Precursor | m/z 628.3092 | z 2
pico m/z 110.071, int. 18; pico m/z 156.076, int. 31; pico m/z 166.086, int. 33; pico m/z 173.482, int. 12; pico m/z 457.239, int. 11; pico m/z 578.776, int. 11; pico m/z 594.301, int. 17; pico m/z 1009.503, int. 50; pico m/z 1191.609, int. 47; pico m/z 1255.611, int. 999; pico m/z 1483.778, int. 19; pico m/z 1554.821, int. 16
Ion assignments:
| m/z | ion |
|---|---|
| 1255.611 | p |
| 1009.503 | y9 |
| 156.076 | y1 |
| 110.071 | imm(H) |
| 594.301 | y5 |
| 578.776 | y10(2+) |
| 457.239 | y4 |
Possible sequences:
#1 VM(+15.99)SSQLHSLTH [0.90]
Monoisotopic mass: 1254.6027 Da
Mass error: +0.9 ppm
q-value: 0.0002
From protein: Neuroguidin (NGDN, Q8NEJ9)
Position in protein: 264-274
Precursor neutral mass: 1254.604 Da
Order not shown by the fragments: S3-L6, S8-T10

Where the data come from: The sample was sourced from Homo sapiens. Conditions of this sample: run type: fraction series; strain: SK-N-MC expressing HLA-A*02:01; material: cells; health: Ewing sarcoma; treatment: untreated; extract: HLA class I peptides (bb7.2 immunoprecipitation); fraction: 4. Keep in mind that nobody digested this sample with a protease before measuring it. Mass spectrometer used: Orbitrap Fusion.